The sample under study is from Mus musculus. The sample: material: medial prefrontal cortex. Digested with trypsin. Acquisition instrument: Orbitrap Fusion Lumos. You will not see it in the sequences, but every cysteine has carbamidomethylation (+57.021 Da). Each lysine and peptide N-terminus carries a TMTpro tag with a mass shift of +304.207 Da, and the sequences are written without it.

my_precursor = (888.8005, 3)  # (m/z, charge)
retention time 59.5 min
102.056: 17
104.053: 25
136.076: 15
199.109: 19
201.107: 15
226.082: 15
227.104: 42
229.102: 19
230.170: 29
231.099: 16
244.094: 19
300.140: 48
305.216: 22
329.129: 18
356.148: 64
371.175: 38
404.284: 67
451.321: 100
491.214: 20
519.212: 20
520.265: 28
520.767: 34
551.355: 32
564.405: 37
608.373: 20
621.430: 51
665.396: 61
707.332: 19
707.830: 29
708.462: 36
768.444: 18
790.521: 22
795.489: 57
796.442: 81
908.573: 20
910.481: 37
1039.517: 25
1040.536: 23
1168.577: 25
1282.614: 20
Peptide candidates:
1. VFGGMNEENMTELLSSGLK 99%
Modified residues: only the fixed ones; Molecular formula: C103[13C]14H192N24[15N]4O37S2; Calculated monoisotopic mass: 2663.3796 Da; Share of listed intensity explained: 61%; Taxon: Mus musculus; Stretches of unproven order: M10-L13
Peaks accounted for: {"102.056": "Imm-E", "104.053": "Imm-M", "226.082": "int(NE-H2O)", "231.099": "int(TE)", "244.094": "int(NE)", "305.216": "intact tag", "404.284": "b1", "451.321": "y1", "551.355": "b2", "564.405": "y2", "608.373": "b3", "621.430": "y3", "665.396": "b4", "708.462": "y4", "768.444": "a5", "795.489": "y5", "796.442": "b5", "908.573": "y6", "910.481": "b6", "1039.517": "b7", "1168.577": "b8", "1282.614": "b9"}